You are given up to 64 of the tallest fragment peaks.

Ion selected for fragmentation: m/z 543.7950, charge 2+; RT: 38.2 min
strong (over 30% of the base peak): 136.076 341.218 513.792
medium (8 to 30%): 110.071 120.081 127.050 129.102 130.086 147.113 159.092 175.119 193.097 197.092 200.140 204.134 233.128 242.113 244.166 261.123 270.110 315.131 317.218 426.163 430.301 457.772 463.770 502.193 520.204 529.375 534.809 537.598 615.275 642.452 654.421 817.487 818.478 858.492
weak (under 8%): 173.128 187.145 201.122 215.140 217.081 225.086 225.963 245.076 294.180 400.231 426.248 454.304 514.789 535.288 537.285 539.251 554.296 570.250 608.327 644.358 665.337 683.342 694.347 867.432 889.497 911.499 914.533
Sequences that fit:
#1 [Carbamidomethyl]-DPYSILPPK (fairly confident)
Monoisotopic mass: 1085.5757 Da; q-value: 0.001; Order taken from the database: none
Peak identities: 129.10 y1-H2O, 130.09 y1-NH3, 136.08 imm. Y, 147.11 y1, 173.13 SI-CO internal, 201.12 SI internal, 233.13 PY-CO internal, 242.11 a2, 244.17 y2, 261.12 PY internal, 270.11 b2, 341.22 y3, 454.30 y4, 457.77 y8 2+, 502.19 b4-H2O, 520.20 b4, 535.29 parent-NH3 2+, 615.28 b5-H2O, 654.42 y6, 817.49 y7, 914.53 y8

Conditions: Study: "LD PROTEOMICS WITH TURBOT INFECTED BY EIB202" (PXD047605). Taxonomy: Scophthalmus maximus. Conditions of this sample: material: liver lipid droplets; time: 48 hours post-injection; treatment: PBS injection (control). Peptides were generated by digestion with trypsin. Precursors were fragmented using HCD; instrument: Q Exactive HF.